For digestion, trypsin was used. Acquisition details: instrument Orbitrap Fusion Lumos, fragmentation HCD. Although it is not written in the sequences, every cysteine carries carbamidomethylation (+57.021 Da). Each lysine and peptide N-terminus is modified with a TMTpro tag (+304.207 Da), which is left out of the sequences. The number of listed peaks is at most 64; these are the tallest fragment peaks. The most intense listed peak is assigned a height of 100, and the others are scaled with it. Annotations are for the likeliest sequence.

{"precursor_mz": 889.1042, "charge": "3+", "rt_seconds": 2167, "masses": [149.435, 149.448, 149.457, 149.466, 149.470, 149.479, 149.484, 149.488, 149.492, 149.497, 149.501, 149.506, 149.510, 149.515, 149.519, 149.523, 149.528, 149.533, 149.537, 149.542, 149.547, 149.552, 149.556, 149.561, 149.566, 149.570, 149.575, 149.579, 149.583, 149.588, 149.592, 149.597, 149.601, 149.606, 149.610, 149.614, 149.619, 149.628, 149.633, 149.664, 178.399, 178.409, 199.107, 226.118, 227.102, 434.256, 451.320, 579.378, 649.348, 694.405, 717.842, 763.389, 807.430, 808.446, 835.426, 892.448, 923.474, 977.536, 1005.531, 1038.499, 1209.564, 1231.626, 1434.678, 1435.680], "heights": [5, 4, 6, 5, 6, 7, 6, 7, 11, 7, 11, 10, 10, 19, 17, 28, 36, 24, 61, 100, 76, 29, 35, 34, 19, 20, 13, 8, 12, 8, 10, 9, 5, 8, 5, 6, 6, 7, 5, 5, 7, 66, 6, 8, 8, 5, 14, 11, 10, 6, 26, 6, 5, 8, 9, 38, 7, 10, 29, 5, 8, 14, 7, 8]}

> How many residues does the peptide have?
Residue count: 19.

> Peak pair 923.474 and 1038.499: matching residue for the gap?
The gap comes to 115.025. The residue that fits is aspartate (D), residue mass 115.027.

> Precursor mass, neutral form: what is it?
A neutral mass of 2664.291 Da follows from (m/z − 1.00728) × 3.

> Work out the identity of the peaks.
ion	m/z
y_1 +K	451.320
y_2 +Q	579.378
y_3 +D	694.405
y_4 +N	808.446
y_5 +D	923.474
y_6 +D	1038.499
y_8 +GN	1209.564
y_10 +PQ	1434.678
y_10++	717.842
b_1 +E	434.256
b_4 +GTG	649.348
b_5 +W	835.426
b_6 +G	892.448
b_7 +L	1005.531
b_9 +PE	1231.626
a_5	807.430
a_7	977.536
y_10 13C	1435.680

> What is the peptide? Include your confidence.
1) EGTGWGLPEPQGNDDNDQK [confident]

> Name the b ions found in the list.
b1, b4, b5, b6, b7 and b9.

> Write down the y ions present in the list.
y1, y2, y3, y4, y5, y6, y8 and y10.

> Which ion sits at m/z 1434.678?
m/z 1434.678 is labelled y_10, which refers to the last 10 residues (PQGNDDNDQK), charge 1+.